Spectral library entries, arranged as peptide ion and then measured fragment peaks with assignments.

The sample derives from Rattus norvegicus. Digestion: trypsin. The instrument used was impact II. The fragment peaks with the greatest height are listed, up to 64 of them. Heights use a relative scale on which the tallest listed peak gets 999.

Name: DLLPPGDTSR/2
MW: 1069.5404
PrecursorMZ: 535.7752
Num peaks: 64
172.078 111
175.121 95 y1
187.105 143
200.854 238
201.122 590 a2
211.144 135
214.975 92
215.103 109
223.138 133
229.115 318 b2
236.109 134
237.128 80
244.161 77
245.120 112 y2-NH3
248.157 90
277.153 185
286.146 76
299.986 107
306.080 90
308.140 80 y6-NH3 2+
308.163 174
317.865 89
325.191 85
332.166 101
337.151 82
347.233 100
351.200 97
358.184 118
363.193 94 y3
365.182 367 y7 2+
371.963 126
376.156 97
410.245 84
419.183 86
424.267 76
439.018 89
453.287 86
459.219 103
486.239 85
505.284 125
518.322 141
526.572 121
528.790 96
529.271 117
571.232 81
577.183 90
577.726 84
580.221 92
620.357 95
632.306 572 y6
634.994 96
662.336 125
711.341 98 y7-H2O
725.388 104
729.340 999 y7
731.128 96
765.396 126
783.435 90
787.350 108
792.400 256
802.389 76
843.443 91
955.318 79
956.493 87
Est. probability: 0.98

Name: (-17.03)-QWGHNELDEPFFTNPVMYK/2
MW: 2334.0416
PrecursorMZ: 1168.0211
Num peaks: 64
173.123 257
197.134 112
226.083 130
245.127 163 PF internal
277.102 154
297.131 110
300.187 158
309.130 143 GHN internal
328.164 385
355.164 130
357.169 164
364.139 114
372.170 118
393.540 193
413.253 124
441.217 783 y3
461.191 189
464.206 430
472.206 119
486.291 118
491.227 301 PVMY internal
492.196 699 b4
493.240 110 PFFT internal
499.184 111
508.239 151
509.223 128
545.267 217
561.218 186
578.244 323 a5
586.244 151 b10-H2O 2+
589.237 115
589.274 115
597.846 158
606.238 527 b5
609.236 238
637.335 999 y5
641.700 114
650.247 135
658.271 119
707.298 135
735.281 911 b6
739.345 215
750.356 273
752.390 168
798.432 160
815.324 120
820.367 182 a7
848.367 147 b7
850.377 195
911.892 122
919.392 114
945.374 148 b8-H2O
947.437 126
963.384 400 b8
963.434 169
986.393 140
999.482 151 y8
1075.381 118
1092.436 721 b9
1093.417 350
1093.819 156
1243.618 161 y10
1325.720 129
1567.649 150 b13-NH3
Est. probability: 0.99

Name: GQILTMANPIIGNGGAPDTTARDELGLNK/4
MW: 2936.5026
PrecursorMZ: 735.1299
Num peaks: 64
169.062 52 b2-NH3
183.148 57 PI-CO internal
186.087 366 b2
211.144 61 PI internal
233.100 34
261.156 95 y2
271.177 63 a3
283.140 39 ANP internal
299.170 316 b3
317.126 53 MAN internal
325.188 50 NPI internal
328.221 61 ILT internal
340.127 69
357.150 37
396.221 35 ANPI internal
412.251 145 b4
418.174 55 TMAN internal
431.257 66 y4
495.168 51
495.288 48 b5-H2O
498.197 38
499.270 35 y9-H2O 2+
513.302 85 b5
514.225 55
531.258 127
544.343 33 y5
599.315 55
611.290 48
626.320 67
627.308 124 b6-NH3
644.344 125 b6
673.384 35 y6
697.377 48 b7-H2O
713.402 41
741.399 131
779.395 102 y15 2+
798.431 33
811.409 141 b8-H2O
813.385 36
829.421 393 b8
854.478 71
926.475 110 b9
1004.531 35
1021.540 34 b10-H2O
1039.551 74 b10
1217.644 82 y11
1332.663 33 y12
1412.696 42 y13-NH3
1429.726 470 y13
1500.750 80 y14
1614.802 201 y16
1728.849 222 y17
1750.825 39
1768.855 147 y18-NH3
1785.868 999 y18
1881.920 202 y19-NH3
1898.952 533 y19
2012.030 51 y20
2092.071 63 y21-NH3
2109.093 271 y21
2111.987 44
2223.133 36 y22
2679.795 403
2681.313 139
Est. probability: 0.99

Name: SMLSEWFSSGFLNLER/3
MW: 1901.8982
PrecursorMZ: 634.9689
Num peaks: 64
175.117 56 y1
191.083 444 a2
217.080 65 SE internal
219.078 381 b2
228.132 70 LN internal
233.166 61
261.162 56
288.130 78 EW-CO internal
304.158 129 y2
306.163 95
312.158 77
316.129 96 EW internal
322.687 59 y5 2+
330.167 75
332.164 193 b3
333.149 85
351.159 60
379.160 50 FSSG internal
401.183 48 b4-H2O
403.161 226 SEW internal
410.302 94
417.243 401 y3
419.187 113 b4
463.207 48
478.218 46
488.254 54
502.229 67
511.210 57
513.356 70
514.255 51 y4-NH3
516.244 149 LSEW internal
530.228 197 b5-H2O
531.289 999 y4
532.227 63
548.234 170 b5
550.225 95 SEWF internal
577.364 245
613.384 155
618.303 48
621.326 188
639.333 321
644.369 979 y5
658.316 60
660.299 92
663.309 58
706.325 180
716.307 145 b6-H2O
734.309 235 b6
750.348 60
752.341 51
791.436 535 y6
848.457 591 y7
881.384 99 b7
935.491 742 y8
968.409 80 b8
986.513 51
987.507 58
1005.519 70
1022.522 892 y9
1112.471 110 b10
1169.592 325 y10
1266.729 109
1320.651 67
1355.665 47 y11
Est. probability: 0.99